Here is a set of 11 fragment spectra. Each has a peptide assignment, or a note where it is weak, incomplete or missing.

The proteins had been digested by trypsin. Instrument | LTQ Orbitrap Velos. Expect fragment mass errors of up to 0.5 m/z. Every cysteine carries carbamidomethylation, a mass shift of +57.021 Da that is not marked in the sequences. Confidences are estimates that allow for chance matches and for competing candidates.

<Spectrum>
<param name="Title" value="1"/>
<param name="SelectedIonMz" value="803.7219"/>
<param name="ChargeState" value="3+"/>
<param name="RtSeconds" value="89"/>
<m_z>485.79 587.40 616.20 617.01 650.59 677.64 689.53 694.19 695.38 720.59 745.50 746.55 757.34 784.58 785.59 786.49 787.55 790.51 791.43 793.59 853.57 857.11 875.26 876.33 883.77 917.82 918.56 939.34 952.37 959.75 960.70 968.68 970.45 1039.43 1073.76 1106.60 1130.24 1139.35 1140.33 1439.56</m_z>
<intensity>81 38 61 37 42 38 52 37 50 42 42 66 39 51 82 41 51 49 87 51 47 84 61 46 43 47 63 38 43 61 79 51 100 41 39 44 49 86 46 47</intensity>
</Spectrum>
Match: DTTSGIETLNFMEPQSAADLIR [90%]
Modified residues: none
Error: -3.8 ppm
Matched intensity: 25%
Backbone bonds with an ion: 8 of 21
Interpreted peaks:
* 587.40 = y5
* 616.20 = y11++
* 689.53 = y12++
* 720.59 = b13++
* 745.50 = y7
* 746.55 = y13++
* 853.57 = y15++
* 917.82 = y16++
* 970.45 = y9
* 1439.56 = b13

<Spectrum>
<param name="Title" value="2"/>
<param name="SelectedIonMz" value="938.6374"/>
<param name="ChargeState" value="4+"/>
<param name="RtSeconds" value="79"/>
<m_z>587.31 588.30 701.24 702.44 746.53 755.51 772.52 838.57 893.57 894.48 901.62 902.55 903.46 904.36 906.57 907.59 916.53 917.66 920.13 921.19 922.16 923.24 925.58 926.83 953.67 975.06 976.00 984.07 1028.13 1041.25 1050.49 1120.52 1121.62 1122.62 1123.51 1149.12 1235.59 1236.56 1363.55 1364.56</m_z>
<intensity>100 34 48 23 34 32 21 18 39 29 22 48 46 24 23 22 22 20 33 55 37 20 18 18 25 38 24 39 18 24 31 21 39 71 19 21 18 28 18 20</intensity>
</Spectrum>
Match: RVDTCAAEFATDTAYMYSTYEDECEANPSVER [45%]; else RVDTCAAEFATDTAYMYSTYEDECEANPSIDR [45%]
The fragments do not clearly separate these candidates.
Interpreted peaks, assuming the first:
* 587.31 = y5
* 588.30 = y5 isotope
* 701.24 = y6
* 702.44 = y6 isotope
* 755.51 = b14++
* 772.52 = y7
* 893.57 = y15++ or b16-H2O++
* 902.55 = b16++
* 975.06 = y16++
* 984.07 = b17++
* 1050.49 = b9
* 1121.62 = b10

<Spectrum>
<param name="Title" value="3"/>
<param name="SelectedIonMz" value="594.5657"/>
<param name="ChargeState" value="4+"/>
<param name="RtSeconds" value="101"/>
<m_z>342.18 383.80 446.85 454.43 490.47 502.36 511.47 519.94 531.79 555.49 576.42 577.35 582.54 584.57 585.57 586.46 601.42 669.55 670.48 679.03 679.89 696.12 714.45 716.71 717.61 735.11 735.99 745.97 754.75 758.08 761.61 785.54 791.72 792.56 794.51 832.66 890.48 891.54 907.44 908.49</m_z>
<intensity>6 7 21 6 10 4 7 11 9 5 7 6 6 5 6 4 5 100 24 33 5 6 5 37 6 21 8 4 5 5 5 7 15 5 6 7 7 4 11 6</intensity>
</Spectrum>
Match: NNIAHMLIMPSLMAAIITQHR [85%]; else another sequence or form [15%]
Modified residues: none
Error: -4.2 ppm
Matched intensity: 62%
Backbone bonds with an ion: 5 of 20
Interpreted peaks:
* 342.18 = b3
* 446.85 = y12+++
* 490.47 = y13+++
* 519.94 = b9++
* 669.55 = y12++
* 679.03 = y18+++
* 716.71 = y19+++
* 735.11 = y13++
* 791.72 = y14++
* 794.51 = b7
* 890.48 = b8-NH3
* 907.44 = b8
* 908.49 = b8 isotope

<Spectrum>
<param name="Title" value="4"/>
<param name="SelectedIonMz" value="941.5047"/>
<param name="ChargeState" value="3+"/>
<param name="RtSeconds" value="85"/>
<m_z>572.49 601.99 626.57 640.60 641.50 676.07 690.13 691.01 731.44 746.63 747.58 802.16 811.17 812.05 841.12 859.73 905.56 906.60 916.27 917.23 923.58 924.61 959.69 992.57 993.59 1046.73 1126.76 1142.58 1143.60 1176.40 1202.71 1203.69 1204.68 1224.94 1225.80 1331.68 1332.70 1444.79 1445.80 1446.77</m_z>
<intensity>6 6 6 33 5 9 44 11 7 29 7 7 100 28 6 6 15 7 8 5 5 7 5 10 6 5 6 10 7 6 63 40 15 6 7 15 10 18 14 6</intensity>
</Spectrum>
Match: NPYSIRPWQHVLEPLSGYIVVAQR [90%]
Modified residues: none
Error: -3.7 ppm
Matched intensity: 76%
Backbone bonds with an ion: 10 of 23
Interpreted peaks:
* 572.49 = y5
* 601.99 = y11++
* 640.60 = b10++
* 690.13 = b11++
* 731.44 = b6
* 746.63 = b12++
* 811.17 = b13++
* 859.73 = b14++
* 905.56 = y8
* 906.60 = y8 isotope
* 916.27 = b15++
* 959.69 = b16++
* 992.57 = y9
* 993.59 = y9 isotope
* 1046.73 = y18++
* 1142.58 = b9
* 1143.60 = b9 isotope
* 1202.71 = y11
* 1203.69 = y11 isotope
* 1331.68 = y12
* 1332.70 = y12 isotope
* 1444.79 = y13
* 1445.80 = y13 isotope

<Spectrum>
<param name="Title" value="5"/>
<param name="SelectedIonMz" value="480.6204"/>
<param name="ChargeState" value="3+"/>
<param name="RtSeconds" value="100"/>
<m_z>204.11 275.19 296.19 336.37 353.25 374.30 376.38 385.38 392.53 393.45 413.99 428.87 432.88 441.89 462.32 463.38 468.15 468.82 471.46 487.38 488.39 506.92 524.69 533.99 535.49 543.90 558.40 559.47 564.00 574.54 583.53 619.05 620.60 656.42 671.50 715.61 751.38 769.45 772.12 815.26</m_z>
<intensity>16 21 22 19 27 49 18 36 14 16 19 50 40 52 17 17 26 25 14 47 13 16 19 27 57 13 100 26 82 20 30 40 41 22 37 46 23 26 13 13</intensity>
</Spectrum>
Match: EALGGLDILALVAGK [99%]
Modified residues: none
Error: -0.1 ppm
Matched intensity: 73%
Backbone bonds with an ion: 11 of 14
Interpreted peaks:
* 204.11 = y2
* 275.19 = y3
* 296.19 = b3-H2O
* 336.37 = y7++
* 353.25 = b4-H2O
* 374.30 = y4
* 376.38 = b8-H2O++
* 385.38 = b8++
* 432.88 = b9-H2O++
* 441.89 = b9++
* 487.38 = y5
* 488.39 = y5 isotope
* 506.92 = y10++
* 533.99 = b11++
* 535.49 = y11++
* 558.40 = y6
* 559.47 = y6 isotope
* 564.00 = y12++
* 574.54 = b12-H2O++
* 583.53 = b12++
* 619.05 = b13++
* 620.60 = y13++
* 656.42 = b7
* 671.50 = y7
* 769.45 = b8

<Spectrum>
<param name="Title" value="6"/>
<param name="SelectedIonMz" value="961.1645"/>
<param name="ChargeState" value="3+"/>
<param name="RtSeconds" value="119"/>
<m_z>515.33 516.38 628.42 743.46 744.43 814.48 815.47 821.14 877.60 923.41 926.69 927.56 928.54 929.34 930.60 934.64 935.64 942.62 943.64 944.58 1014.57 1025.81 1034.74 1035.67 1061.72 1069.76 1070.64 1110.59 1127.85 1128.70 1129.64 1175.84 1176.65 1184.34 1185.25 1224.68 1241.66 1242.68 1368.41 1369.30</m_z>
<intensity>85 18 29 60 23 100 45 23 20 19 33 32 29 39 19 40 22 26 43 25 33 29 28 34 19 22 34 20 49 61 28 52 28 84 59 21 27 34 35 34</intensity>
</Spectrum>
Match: TGKPVTAEAENAADWVLNSLADLPSAIK [90%]
Modified residues: none
Error: -5.3 ppm
Matched intensity: 61%
Backbone bonds with an ion: 9 of 27
Interpreted peaks:
* 515.33 = y5
* 516.38 = y5 isotope
* 628.42 = y6
* 743.46 = y7
* 744.43 = y7 isotope
* 814.48 = y8
* 815.47 = y8 isotope
* 821.14 = b16++
* 877.60 = b17++
* 927.56 = y9
* 934.64 = b18++
* 1014.57 = y10
* 1025.81 = b20-H2O++
* 1034.74 = b20++
* 1110.59 = y11-H2O
* 1127.85 = b22++
* 1128.70 = y11
* 1129.64 = y11 isotope
* 1184.34 = b23++
* 1224.68 = y12-NH3
* 1241.66 = y12
* 1368.41 = b27++

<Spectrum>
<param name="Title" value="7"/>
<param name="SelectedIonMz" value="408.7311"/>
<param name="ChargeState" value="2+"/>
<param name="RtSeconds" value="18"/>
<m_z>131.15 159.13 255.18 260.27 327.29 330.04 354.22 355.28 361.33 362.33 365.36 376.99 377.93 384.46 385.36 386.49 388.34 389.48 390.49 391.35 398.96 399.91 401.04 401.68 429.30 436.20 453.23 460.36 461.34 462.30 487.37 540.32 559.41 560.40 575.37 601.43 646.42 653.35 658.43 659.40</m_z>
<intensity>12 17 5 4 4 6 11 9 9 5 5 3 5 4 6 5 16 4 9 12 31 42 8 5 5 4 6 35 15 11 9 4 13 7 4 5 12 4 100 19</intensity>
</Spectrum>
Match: SAGNVGALK [99%]
Modified residues: none
Error: -3.0 ppm
Matched intensity: 50%
Backbone bonds with an ion: 6 of 8
Interpreted peaks:
* 131.15 = a2
* 159.13 = b2
* 260.27 = y2
* 365.36 = y8++
* 388.34 = y4
* 389.48 = y4 isotope
* 399.91 = parent-H2O++
* 429.30 = b5
* 487.37 = y5
* 540.32 = b7-NH3
* 601.43 = y6
* 653.35 = b8-NH3
* 658.43 = y7
* 659.40 = y7 isotope

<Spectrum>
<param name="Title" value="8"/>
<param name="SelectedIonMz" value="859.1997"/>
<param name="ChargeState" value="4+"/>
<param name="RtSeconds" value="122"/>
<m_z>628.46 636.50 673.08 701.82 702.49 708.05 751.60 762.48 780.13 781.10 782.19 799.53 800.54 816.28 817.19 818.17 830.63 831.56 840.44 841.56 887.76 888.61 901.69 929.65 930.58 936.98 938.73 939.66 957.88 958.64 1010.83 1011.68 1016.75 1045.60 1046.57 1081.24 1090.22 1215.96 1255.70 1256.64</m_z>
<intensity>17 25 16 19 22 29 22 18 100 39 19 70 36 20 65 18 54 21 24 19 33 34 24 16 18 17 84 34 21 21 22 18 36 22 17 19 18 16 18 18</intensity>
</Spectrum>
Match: FPIGISFPAGSGLVAFAAATGVM[+15.9949]PLDMPESVLVR [90%]
Modified residues: oxidation on M23
Error: -3.7 ppm
Matched intensity: 66%
Backbone bonds with an ion: 12 of 33
Interpreted peaks:
* 628.46 = y11++
* 702.49 = y6
* 751.60 = y13++
* 762.48 = b7
* 780.13 = y14++
* 799.53 = y7
* 800.54 = y7 isotope
* 817.19 = b17++
* 830.63 = y15++
* 887.76 = b19++
* 901.69 = y17++
* 929.65 = b20-H2O++
* 930.58 = y8 or b9
* 936.98 = y18++
* 938.73 = b20++
* 1010.83 = y19++
* 1016.75 = b22++
* 1045.60 = y9
* 1046.57 = y9 isotope
* 1081.24 = b23-H2O++
* 1090.22 = b23++
* 1255.70 = y11
* 1256.64 = y11 isotope

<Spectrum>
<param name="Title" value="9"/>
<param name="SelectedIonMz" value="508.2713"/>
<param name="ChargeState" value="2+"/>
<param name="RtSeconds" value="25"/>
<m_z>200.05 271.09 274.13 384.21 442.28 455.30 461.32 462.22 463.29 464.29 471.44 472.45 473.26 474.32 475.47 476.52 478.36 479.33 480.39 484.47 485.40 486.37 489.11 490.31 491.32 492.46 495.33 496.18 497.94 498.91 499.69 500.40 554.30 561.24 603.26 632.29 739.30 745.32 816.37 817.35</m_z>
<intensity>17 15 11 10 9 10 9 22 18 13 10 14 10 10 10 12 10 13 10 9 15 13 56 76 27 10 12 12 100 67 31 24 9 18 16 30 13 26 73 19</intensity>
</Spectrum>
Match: AQALAVAEDK [99%]
Modified residues: none
Error: -6.4 ppm
Matched intensity: 28%
Backbone bonds with an ion: 5 of 9
Interpreted peaks:
* 200.05 = b2
* 271.09 = b3
* 384.21 = b4
* 455.30 = b5
* 462.22 = y4
* 554.30 = b6
* 561.24 = y5
* 632.29 = y6
* 745.32 = y7
* 816.37 = y8
* 817.35 = y8 isotope

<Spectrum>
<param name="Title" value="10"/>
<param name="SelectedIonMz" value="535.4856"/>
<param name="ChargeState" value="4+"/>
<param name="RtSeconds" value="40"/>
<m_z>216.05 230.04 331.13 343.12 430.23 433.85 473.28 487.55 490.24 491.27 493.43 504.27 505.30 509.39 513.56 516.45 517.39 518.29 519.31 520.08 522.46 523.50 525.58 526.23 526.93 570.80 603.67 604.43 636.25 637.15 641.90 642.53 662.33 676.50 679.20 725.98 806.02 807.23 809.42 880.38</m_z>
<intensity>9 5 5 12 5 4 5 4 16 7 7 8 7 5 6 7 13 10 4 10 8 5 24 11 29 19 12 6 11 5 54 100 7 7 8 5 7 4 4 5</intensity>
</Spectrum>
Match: SQDVVCVDDHNHASAPMTR [99%]
Modified residues: only the fixed ones
Error: -6.4 ppm
Matched intensity: 30%
Backbone bonds with an ion: 9 of 18
Interpreted peaks:
* 216.05 = b2
* 331.13 = b3
* 430.23 = b4
* 504.27 = y4
* 522.46 = b14+++
* 570.80 = y15+++
* 603.67 = y16+++
* 641.90 = y17+++
* 662.33 = y6
* 676.50 = y12++
* 725.98 = y13++
* 806.02 = y14++

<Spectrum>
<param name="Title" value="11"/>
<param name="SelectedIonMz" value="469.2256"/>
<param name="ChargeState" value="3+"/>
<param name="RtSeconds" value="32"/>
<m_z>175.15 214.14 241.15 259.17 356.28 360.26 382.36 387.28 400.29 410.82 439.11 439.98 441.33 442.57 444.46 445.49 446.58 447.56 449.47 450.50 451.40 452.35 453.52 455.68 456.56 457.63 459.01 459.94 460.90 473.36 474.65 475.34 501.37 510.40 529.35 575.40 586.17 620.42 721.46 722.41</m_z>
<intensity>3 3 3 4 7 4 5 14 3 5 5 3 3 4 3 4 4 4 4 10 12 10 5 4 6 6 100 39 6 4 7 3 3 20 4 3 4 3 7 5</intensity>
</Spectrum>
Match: GMRPSFSGGAAPDR [99%]
Modified residues: none
Error: -1.3 ppm
Matched intensity: 17%
Backbone bonds with an ion: 5 of 13
Interpreted peaks:
* 175.15 = y1
* 382.36 = b7++
* 387.28 = y3
* 410.82 = b8++
* 450.50 = y13+++
* 510.40 = b11++